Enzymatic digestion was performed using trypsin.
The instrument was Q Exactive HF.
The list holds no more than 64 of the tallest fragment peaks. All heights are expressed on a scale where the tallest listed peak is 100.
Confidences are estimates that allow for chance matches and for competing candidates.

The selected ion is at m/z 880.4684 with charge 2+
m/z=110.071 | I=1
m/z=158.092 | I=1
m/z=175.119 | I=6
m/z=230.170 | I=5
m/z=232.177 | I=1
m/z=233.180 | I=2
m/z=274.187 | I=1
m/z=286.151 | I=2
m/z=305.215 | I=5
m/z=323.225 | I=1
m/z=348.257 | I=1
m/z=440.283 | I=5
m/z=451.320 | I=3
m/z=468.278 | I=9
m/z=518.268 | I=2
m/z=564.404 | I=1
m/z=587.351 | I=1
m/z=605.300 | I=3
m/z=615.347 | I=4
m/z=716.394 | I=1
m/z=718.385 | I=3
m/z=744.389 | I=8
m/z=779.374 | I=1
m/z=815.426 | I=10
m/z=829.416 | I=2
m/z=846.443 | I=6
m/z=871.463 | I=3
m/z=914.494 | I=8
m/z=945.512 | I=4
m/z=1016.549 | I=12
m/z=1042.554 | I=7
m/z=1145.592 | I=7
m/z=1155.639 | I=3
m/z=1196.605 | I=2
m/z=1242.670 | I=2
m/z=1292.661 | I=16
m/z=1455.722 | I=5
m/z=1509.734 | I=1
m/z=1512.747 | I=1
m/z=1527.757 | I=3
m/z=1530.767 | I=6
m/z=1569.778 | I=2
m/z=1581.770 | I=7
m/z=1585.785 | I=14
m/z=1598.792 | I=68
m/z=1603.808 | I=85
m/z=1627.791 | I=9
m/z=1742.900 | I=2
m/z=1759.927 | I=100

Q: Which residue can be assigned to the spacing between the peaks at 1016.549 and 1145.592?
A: Spacing 129.043 -> glutamate (E), residue mass 129.043.

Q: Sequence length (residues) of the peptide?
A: Peptide length = 12 residues.

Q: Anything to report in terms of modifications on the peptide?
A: Reportable modification: yes; a TMTpro tag on the N-terminus.

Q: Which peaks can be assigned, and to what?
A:
158.092 → y1-NH3
175.119 → y1
286.151 → y2-NH3
305.215 → cleaved tag
440.283 → a1
468.278 → b1
518.268 → y4
587.351 → a2
605.300 → y5
615.347 → b2
716.394 → a3
718.385 → y6
744.389 → b3
815.426 → b4
829.416 → y7-NH3
846.443 → y7
871.463 → precursor-H2O^2
914.494 → b5
945.512 → y8
1016.549 → y9
1042.554 → b6
1145.592 → y10
1155.639 → b7
1242.670 → b8
1292.661 → y11
1759.927 → precursor

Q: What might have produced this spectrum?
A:
1. [+304.2071]-YFEAVQLSSQQR (99%)

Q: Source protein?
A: E3 ubiquitin-protein ligase (Ubr1, D5MTG9), residues 1174 to 1185.

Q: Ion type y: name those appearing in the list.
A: y1, y4, y5, y6, y7, y8, y9, y10 and y11.

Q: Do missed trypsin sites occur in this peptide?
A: Count: 0.

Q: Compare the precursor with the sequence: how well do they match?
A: The error is -0.2 ppm relative to the theoretical m/z of 880.4685.